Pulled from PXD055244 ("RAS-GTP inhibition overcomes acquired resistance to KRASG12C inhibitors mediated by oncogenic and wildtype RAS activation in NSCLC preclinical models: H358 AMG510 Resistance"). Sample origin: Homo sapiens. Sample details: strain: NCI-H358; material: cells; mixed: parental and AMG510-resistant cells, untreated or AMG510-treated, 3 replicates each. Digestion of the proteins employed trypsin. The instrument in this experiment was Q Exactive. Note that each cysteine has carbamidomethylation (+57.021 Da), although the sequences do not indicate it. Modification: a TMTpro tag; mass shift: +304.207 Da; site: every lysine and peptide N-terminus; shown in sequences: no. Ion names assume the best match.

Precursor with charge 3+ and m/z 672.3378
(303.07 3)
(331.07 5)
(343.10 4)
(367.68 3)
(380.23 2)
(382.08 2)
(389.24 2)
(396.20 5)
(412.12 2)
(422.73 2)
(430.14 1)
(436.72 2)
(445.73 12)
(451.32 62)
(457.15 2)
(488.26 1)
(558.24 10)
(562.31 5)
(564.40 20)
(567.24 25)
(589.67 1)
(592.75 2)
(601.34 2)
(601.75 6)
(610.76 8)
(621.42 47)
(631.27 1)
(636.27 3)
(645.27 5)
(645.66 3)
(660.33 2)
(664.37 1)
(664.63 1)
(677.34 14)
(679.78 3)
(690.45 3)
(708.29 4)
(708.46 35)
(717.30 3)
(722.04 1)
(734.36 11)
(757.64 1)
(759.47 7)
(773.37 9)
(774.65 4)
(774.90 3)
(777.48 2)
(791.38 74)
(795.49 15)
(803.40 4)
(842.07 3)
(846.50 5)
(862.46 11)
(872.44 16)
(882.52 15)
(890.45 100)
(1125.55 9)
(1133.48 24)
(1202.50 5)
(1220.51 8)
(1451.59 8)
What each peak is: 303.07 [internal-Y[+79.9663]S-CO], 331.07 [internal-Y[+79.9663]S], 343.10 [internal-VY[+79.9663]], 389.24 [y5-H2O++], 412.12 [internal-VY[+79.9663]S-H2O], 430.14 [internal-VY[+79.9663]S], 451.32 [y1], 457.15 [internal-GGVY[+79.9663]], 562.31 [b2], 564.40 [y2], 621.42 [y3], 677.34 [b3], 690.45 [y4-H2O], 708.46 [y4], 734.36 [b4], 773.37 [b5-H2O], 777.48 [y5-H2O], 791.38 [b5], 795.49 [y5], 862.46 [a6], 872.44 [b6-H2O], 882.52 [y6], 890.45 [b6], 1125.55 [y7], 1133.48 [b7], 1202.50 [b8-H2O], 1220.51 [b8], 1451.59 [b11]
First choice: QEDGGVY[+79.9663]SSSGLK, probability 0.99
Formula: C71[13C]14H138N17[15N]4O32P; Calculated monoisotopic mass: 2013.9905 Da; Error: +0.5 ppm; Intensity explained: 79%; Measured neutral mass: 2013.992 Da